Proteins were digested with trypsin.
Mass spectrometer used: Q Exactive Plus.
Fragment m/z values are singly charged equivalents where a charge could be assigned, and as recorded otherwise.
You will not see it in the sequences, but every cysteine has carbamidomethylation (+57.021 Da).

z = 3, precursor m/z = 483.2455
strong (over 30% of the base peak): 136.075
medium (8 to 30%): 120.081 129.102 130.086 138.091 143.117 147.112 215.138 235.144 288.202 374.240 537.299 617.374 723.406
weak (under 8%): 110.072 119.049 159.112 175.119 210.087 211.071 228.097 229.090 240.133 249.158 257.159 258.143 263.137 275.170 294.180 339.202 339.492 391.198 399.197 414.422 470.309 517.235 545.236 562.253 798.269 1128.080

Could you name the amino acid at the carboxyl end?
K (lysine).

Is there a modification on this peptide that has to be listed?
No, nothing to report.

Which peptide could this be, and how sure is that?
VANNYYSVYVQK - 99%

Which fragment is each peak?
136.075 imm. Y, 537.299 y4, 129.102 y1-H2O, 138.091 y2++, 723.406 y6, 130.086 y1-NH3, 147.112 y1, 143.117 a2, 374.240 y3, 235.144 internal VY-CO, 263.137 internal VY, 257.159 a3, 275.170 y2, 399.197 b4, 258.143 y2-NH3, 229.090 internal NN, 562.253 b5, 545.236 b5-NH3, 391.198 internal YVQ

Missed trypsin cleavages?
None present.